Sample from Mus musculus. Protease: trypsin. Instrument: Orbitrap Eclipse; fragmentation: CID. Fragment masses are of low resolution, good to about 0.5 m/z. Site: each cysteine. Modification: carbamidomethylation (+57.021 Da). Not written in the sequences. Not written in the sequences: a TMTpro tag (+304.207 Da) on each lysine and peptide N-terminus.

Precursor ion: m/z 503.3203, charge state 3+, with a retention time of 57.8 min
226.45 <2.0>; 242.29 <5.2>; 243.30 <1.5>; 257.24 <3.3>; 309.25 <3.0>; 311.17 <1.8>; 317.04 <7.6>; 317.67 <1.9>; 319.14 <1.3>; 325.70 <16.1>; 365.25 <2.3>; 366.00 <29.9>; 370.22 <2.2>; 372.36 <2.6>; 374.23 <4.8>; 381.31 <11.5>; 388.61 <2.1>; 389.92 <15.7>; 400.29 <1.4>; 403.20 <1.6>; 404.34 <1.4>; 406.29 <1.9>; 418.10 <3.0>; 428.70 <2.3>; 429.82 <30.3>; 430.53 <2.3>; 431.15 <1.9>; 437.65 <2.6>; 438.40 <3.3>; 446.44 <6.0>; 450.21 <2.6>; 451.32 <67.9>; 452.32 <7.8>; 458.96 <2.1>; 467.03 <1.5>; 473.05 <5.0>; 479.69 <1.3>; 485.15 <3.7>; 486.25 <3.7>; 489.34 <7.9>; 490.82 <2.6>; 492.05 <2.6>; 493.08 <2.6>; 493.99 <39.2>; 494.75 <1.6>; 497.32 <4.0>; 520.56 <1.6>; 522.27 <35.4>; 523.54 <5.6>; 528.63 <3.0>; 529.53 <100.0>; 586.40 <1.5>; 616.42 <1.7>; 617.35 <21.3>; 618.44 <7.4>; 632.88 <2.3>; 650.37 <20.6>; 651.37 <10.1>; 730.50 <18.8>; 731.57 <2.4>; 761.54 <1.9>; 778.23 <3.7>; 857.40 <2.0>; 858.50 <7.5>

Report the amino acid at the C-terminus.
Lysine, K.

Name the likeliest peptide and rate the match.
LAQIQQAK
Conf.: 0.99

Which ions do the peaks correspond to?
451.32 (y(1)), 522.27 (y(2)), 650.37 (y(3)), 325.70 (y(3)^2), 389.92 (y(4)^2), 446.44 (y(5)^2), 489.34 (b(2)), 617.35 (b(3)), 730.50 (b(4)), 366.00 (b(4)^2), 858.50 (b(5)), 429.82 (b(5)^2), 493.99 (b(6)^2), 529.53 (b(7)^2), 381.31 (y(4)-NH3^2), 452.32 (y(1) M+1), 618.44 (b(3) M+1), 651.37 (y(3) M+1), 731.57 (b(4) M+1)